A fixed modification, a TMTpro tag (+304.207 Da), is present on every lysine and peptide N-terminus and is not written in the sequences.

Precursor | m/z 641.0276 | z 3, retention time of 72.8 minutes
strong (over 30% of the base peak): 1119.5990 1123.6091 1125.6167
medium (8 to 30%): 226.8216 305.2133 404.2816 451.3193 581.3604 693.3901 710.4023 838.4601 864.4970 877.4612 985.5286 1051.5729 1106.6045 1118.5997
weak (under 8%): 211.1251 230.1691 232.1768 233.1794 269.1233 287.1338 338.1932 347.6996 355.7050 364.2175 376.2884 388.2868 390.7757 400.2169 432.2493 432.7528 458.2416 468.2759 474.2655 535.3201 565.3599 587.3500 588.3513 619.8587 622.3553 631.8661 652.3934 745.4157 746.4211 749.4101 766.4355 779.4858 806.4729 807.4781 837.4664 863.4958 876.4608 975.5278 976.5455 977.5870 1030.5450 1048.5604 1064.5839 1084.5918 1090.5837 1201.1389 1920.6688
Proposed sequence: YIEQFVANSNK
Certainty: fairly high, 90%
Mods: only the fixed ones
Explained intensity: 16%
Bonds covered: 10 of 10
Neutral mass: 1920.061 Da
Interpreted peaks:
ion	m/z
y1 +K	451.3193
y2 +N	565.3599
y3 +S	652.3934
y4 +N	766.4355
y5 +A	837.4664
b1 +Y	468.2759
b2 +I	581.3604
b3 +E	710.4023
b4 +Q	838.4601
b5 +F	985.5286
b6 +V	1084.5918
y4-NH3	749.4101
tag ion	305.2133
Probably mixed in: VMSALGLER (2+, m/z 640.37): y4 474.2655, b2 535.3201, y5 587.3500, b3 622.3553, b4 693.3901, y7 745.4157, b5 806.4729, b6 863.4958, y8 876.4608

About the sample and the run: The sample was digested using trypsin. Data were collected on Orbitrap Fusion Lumos.